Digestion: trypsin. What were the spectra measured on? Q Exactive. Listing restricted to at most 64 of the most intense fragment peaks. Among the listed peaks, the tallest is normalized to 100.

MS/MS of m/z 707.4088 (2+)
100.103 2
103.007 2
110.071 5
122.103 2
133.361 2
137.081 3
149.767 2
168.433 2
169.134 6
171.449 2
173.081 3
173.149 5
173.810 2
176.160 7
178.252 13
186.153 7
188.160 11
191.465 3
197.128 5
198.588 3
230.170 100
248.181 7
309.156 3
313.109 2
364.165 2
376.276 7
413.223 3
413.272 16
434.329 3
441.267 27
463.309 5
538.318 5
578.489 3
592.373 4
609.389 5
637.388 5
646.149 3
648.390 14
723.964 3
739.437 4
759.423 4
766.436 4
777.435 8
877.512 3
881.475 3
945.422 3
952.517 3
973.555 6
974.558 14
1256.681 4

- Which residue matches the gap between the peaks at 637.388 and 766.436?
  Delta = 129.048; match: glutamate (E) (residue mass 129.043).

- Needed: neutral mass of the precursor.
  From (m/z − 1.00728) × 2 we get 1412.803 Da.

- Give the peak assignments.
  230.170 tag ion, 441.267 b2, 413.272 a2, 648.390 y5, 777.435 y6, 376.276 y1, 973.555 y8, 637.388 b4, 538.318 b3, 609.389 a4, 463.309 y2, 759.423 y6-H2O, 766.436 b5

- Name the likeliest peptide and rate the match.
  (tmt)-PNPVEGGASK(tmt) (prob. 99%)